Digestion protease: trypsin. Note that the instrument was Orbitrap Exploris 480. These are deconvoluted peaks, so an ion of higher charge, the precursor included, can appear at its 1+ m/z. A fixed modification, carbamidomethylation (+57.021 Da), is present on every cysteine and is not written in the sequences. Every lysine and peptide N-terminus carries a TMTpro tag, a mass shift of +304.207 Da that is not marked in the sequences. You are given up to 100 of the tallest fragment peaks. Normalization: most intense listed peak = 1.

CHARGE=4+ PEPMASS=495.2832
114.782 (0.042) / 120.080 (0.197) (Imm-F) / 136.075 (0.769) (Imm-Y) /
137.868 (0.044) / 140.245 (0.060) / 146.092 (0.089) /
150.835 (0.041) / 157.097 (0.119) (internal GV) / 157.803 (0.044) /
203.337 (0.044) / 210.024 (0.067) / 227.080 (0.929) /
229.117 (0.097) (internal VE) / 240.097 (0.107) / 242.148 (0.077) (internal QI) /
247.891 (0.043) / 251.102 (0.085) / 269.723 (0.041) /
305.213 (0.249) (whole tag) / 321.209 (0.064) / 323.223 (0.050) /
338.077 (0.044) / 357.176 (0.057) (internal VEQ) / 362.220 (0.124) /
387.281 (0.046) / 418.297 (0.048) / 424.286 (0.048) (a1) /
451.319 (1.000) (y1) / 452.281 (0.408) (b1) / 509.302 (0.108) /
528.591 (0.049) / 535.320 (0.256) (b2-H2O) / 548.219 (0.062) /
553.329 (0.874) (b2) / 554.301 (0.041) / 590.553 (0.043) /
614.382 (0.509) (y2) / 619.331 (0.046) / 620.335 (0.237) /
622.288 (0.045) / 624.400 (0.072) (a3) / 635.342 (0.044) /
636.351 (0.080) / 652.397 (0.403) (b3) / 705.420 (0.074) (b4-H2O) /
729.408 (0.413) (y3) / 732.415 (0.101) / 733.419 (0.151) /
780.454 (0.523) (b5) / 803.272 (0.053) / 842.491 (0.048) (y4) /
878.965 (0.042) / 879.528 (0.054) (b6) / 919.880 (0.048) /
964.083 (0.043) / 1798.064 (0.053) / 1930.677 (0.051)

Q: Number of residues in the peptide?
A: Residue count: 12.

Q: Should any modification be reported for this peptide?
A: None.

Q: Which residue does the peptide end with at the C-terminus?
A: That is lysine (K).

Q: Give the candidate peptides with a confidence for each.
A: FTVAGVEQIDYK
Estimated confidence: 99%

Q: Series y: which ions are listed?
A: y1, y2, y3 and y4.